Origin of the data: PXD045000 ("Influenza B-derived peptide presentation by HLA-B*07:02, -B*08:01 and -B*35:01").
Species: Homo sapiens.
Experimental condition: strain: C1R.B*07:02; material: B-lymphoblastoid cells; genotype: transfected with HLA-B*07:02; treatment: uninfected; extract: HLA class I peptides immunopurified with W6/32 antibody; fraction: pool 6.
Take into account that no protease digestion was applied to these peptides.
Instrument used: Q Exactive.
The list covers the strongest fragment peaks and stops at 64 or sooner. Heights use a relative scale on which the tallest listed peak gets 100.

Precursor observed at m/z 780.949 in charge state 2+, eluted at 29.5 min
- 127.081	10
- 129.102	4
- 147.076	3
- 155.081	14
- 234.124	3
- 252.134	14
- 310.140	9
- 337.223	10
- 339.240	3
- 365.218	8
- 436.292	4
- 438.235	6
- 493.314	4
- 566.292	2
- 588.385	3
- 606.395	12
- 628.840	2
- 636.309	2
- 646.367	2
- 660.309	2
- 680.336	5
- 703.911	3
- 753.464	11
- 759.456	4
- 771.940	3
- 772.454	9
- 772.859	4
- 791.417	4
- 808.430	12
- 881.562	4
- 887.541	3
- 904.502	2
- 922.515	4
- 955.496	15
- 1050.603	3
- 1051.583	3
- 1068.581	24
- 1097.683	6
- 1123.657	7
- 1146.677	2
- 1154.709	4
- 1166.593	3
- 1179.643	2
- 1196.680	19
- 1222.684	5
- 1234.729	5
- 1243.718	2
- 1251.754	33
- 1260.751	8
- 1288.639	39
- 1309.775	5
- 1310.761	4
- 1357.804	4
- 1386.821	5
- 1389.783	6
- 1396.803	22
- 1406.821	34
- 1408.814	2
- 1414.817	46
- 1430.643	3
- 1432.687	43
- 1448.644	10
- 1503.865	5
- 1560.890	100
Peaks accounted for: 147.076 -> y1, 155.081 -> b2, 234.124 -> b3-H2O, 252.134 -> b3, 310.140 -> y2, 337.223 -> a4, 339.240 -> int PLK, 365.218 -> b4, 436.292 -> int PPLK, 438.235 -> y3, 493.314 -> b5, 566.292 -> y4, 588.385 -> b6-H2O, 606.395 -> b6, 680.336 -> y5, 703.911 -> y11(2+), 753.464 -> b7, 771.940 -> precursor-H2O(2+), 808.430 -> y6, 881.562 -> b8, 955.496 -> y7, 1068.581 -> y8, 1123.657 -> b10, 1179.643 -> y9-NH3, 1196.680 -> y9, 1234.729 -> b11-NH3, 1251.754 -> b11, 1386.821 -> a12, 1389.783 -> y11-NH3, 1396.803 -> b12-H2O, 1406.821 -> y11, 1414.817 -> b12, 1503.865 -> y12, 1560.890 -> precursor
Candidates, best first:
- GPPLKLFKNQKYQ (prob. 0.99)
Chemical formula: C74H117N19O18
Monoisotopic mass: 1559.8824 Da
Share of listed intensity explained: 70%
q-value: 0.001
Organism: Homo sapiens
Measured neutral mass: 1559.883 Da